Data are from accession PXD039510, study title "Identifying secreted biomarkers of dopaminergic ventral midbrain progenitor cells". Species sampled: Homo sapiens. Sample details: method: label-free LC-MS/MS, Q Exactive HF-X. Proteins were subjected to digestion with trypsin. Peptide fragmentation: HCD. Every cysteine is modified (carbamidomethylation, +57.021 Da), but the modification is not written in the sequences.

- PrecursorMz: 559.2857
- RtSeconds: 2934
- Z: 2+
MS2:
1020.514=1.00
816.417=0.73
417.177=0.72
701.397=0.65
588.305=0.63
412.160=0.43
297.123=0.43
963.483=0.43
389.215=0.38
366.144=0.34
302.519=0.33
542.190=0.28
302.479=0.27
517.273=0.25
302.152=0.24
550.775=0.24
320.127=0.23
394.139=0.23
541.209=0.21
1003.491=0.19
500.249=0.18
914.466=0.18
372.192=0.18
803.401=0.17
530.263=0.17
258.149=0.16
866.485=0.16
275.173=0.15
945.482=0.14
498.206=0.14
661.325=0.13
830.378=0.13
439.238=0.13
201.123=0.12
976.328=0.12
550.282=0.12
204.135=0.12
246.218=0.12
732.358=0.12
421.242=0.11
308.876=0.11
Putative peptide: PGFDLAQNQK
Conf.: very strong
PTMs: none
Formula: C49H76N14O16
Error: +0.4 ppm
Matched intensity: 61%
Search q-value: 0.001
Source protein: Signal peptide, CUB and EGF-like domain-containing protein 1 (SCUBE1, Q8IWY4)
Location: 191-200
Taxon: Homo sapiens
Measured neutral mass: 1116.557 Da
Residues the ladder does not order: Q9-K10
Ion assignments: 275.173 y2 +QK; 389.215 y3 +N; 517.273 y4 +Q; 588.305 y5 +A; 701.397 y6 +L; 816.417 y7 +D; 963.483 y8 +F; 1020.514 y9 +G; 302.152 b3 +PGF; 417.177 b4 +D; 530.263 b5 +L; 258.149 y2-NH3; 372.192 y3-NH3; 500.249 y4-NH3; 945.482 y8-H2O; 1003.491 y9-NH3; 550.282 precursor-H2O++; 550.775 precursor-NH3++; 320.127 internal GFD